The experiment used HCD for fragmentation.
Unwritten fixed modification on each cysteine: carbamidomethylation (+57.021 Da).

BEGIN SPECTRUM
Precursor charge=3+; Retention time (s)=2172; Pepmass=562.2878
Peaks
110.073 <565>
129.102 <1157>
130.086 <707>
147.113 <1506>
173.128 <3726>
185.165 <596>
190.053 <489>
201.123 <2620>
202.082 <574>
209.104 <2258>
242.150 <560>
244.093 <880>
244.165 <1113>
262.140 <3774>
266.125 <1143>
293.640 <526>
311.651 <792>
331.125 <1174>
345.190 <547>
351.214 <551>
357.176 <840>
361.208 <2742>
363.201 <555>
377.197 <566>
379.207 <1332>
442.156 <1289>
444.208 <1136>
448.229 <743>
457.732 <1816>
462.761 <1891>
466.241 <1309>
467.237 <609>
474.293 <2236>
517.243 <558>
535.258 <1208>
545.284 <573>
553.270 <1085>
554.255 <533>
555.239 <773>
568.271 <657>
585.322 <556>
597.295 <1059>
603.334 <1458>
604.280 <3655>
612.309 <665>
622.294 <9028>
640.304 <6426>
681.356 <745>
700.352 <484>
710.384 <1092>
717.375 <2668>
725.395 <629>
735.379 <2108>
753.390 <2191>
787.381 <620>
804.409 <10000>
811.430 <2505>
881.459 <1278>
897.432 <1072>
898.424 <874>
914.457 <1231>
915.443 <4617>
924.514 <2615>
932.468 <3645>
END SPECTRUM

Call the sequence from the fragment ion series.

The precursor at m/z 562.2878, charge 3+, has a neutral mass of 1683.842 Da.

Here is the y series, read from the C-terminus and starting from water plus a proton (19.018):
y1 147.113: +128.095 = K
y2 262.140: +115.027 = D
y3 361.208: +99.068 = V
y4 474.293: +113.085 = L/I
y5 603.334: +129.041 = E
y6 717.375: +114.041 = N
y7 804.409: +87.034 = S
y8 932.468: +128.059 = Q
Gap from the last y ion to MH+: 752.38 = a gap (residues unknown)

b series, reading in from the N-terminus, initial value a proton (1.007):
b2 209.104: +208.097 = a gap consistent with A + H
b3 266.125: +57.021 = G
b4 379.207: +113.082 = L/I
b5 466.241: +87.034 = S
b6 553.270: +87.029 = S
b7 640.304: +87.034 = S
b8 753.390: +113.086 = L/I

From these steps alone: <gap 208.097>GLSSSLQSNELVDK. L = Leu or Ile.

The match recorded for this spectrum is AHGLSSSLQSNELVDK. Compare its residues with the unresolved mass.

Gap 208.097 -> AH (208.096)
Its calculated mass is 1683.843 Da, and the precursor gives 1683.842.

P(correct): 0.99
Fragment assignments:
110.073 → H immonium
129.102 → y1-H2O
130.086 → y1-NH3
147.113 → y1
173.128 → internal-LS-CO
201.123 → internal-LS
202.082 → internal-SN
209.104 → b2
242.150 → internal-LQ
244.093 → internal-NE
262.140 → y2
266.125 → b3
311.651 → b7-H2O 2+
331.125 → internal-SNE
351.214 → a4
357.176 → internal-NEL
361.208 → y3
377.197 → b8 2+
379.207 → b4
444.208 → internal-SNEL
448.229 → b5-H2O
457.732 → y8-H2O 2+
466.241 → b5
474.293 → y4
535.258 → b6-H2O
553.270 → b6
585.322 → y5-H2O
603.334 → y5
612.309 → a7
622.294 → b7-H2O
640.304 → b7
700.352 → y6-NH3
717.375 → y6
725.395 → a8
735.379 → b8-H2O
753.390 → b8
787.381 → y7-NH3
804.409 → y7
914.457 → y8-H2O
915.443 → y8-NH3
932.468 → y8